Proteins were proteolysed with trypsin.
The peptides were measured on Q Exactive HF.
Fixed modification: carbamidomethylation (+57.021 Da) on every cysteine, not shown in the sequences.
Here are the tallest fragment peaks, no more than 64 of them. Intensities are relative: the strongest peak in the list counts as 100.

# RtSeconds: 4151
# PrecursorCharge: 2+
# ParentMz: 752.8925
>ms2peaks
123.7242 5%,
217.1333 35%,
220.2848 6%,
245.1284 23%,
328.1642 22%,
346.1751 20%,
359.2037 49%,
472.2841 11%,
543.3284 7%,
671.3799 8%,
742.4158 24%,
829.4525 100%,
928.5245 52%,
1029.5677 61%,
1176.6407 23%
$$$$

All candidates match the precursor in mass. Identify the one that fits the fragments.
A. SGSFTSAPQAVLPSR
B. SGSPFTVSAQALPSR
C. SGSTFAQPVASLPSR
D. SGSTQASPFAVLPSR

Option B.

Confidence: 99%
Assignments: {"y2-17": 245.1284, "int. PFT-18": 328.1642, "int. PFT": 346.1751, "y3": 359.2037, "y4": 472.2841, "y5": 543.3284, "y6": 671.3799, "y7": 742.4158, "y8": 829.4525, "y9": 928.5245, "y10": 1029.5677, "y11": 1176.6407}